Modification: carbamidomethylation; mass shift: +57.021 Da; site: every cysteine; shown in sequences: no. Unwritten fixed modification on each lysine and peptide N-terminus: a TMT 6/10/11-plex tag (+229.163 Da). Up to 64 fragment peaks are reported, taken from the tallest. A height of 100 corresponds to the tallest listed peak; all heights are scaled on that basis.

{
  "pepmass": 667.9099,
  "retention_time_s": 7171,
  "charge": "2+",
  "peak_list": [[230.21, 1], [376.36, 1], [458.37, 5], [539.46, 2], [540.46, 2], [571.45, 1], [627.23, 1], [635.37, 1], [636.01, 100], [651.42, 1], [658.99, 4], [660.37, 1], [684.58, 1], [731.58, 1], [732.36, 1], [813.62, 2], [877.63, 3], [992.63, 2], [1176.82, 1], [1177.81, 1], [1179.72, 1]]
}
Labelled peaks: 376.36 (y1); 458.37 (b2); 571.45 (b3); 651.42 (y3); 658.99 (precursor-H2O^2+); 813.62 (b5-H2O); 877.63 (y5)
Top candidate: LDLLM(+15.99)QK, probability 90%
Mods: oxidation on M5
Formula: C54[13C]8H109N11[15N]2O16S
Monoisotopic mass: 1333.8045 Da
Mass error: +0.6 ppm
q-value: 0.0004
Neutral mass: 1333.805 Da

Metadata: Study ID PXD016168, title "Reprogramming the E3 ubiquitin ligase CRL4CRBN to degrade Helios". Sample: Homo sapiens. Sample details: run type: fraction series; strain: Jurkat; material: cells; health: T-cell acute lymphoblastic leukemia cell line; time: 4 hours; tmt channels: vehicle (DMSO) x3, ALV1 1 µM, ALV2 1 µM; fraction: 17. Protease for the digest: trypsin. MS instrument: Orbitrap Fusion Lumos | fragmentation: CID. Fragment m/z values are accurate only to about 0.5.